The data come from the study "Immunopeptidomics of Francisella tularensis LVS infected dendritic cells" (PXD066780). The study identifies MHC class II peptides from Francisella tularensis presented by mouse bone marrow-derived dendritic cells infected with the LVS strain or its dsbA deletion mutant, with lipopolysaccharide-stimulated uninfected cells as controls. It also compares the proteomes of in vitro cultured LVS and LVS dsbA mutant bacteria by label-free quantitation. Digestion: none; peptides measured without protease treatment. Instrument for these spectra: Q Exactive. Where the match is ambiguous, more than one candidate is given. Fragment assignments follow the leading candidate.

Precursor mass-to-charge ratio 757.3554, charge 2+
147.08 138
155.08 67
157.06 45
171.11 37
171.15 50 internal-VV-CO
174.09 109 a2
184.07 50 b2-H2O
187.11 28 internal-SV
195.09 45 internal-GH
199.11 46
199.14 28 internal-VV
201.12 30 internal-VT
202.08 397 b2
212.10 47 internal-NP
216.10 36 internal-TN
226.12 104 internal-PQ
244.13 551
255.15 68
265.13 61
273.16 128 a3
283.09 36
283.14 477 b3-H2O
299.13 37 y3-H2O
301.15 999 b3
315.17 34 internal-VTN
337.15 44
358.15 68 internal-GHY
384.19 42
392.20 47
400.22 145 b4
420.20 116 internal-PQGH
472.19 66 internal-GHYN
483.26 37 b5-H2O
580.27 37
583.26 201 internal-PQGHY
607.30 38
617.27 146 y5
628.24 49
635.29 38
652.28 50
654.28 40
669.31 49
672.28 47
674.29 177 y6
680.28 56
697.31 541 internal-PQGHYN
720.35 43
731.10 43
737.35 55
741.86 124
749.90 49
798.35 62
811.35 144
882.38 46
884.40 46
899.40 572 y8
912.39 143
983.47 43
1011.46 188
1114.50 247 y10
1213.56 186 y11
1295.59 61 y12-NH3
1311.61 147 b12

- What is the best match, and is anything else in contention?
  NSVVTNPQGHYNPS
Confidence: secure, 99%

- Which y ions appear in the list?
  y5, y6, y8, y10 and y11.

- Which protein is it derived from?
  Complement C1q subcomponent subunit C (C1qc, Q02105, Mus musculus), residues 142 to 155; the same sequence is also encoded elsewhere (other genes: 1).

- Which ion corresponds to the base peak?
  The signal at m/z 301.15 is annotated b3: the first 3 residues (NSV), charge 1+.

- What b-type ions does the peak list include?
  b2, b3, b4 and b12.